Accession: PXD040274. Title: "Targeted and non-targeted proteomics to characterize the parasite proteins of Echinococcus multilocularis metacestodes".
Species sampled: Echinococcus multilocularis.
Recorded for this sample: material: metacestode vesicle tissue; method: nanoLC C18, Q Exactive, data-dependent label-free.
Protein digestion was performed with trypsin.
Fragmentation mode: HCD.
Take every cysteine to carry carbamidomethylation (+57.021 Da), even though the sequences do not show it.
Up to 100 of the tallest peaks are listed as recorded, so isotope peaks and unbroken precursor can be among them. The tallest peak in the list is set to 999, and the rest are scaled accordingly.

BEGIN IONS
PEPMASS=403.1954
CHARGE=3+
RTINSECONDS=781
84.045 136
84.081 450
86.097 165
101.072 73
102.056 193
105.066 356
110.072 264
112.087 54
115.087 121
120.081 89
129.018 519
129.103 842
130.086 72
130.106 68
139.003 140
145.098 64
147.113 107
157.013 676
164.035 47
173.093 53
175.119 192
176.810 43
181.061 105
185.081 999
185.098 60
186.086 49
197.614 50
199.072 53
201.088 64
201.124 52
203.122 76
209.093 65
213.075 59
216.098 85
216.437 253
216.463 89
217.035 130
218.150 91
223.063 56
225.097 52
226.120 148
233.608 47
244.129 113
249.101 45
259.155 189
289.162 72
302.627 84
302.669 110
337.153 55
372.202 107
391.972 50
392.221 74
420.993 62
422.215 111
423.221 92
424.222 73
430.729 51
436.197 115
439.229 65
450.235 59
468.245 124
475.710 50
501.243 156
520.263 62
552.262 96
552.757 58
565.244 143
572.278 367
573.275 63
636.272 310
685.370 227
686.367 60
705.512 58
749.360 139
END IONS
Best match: SQDKLAEM[+15.9949]NR
Confidence: probable
Calculated monoisotopic mass: 1206.5663 Da
Explained intensity: 28%
Cleavages seen: 8 of 9
Neutral mass: 1206.564 Da
Order not shown by the fragments: S1-Q2
Labelled peaks:
84.05  immonium E-18
84.08  immonium K-17
86.10  immonium L/I
101.07  immonium Q
102.06  immonium E
112.09  immonium R-17
175.12  y1
199.07  b2-17
216.10  b2
289.16  y2
372.20  y3-64
436.20  y3
439.23  y7^2
501.24  y4-64
552.26  y9-17^2
565.24  y4
572.28  y5-64
636.27  y5
749.36  y6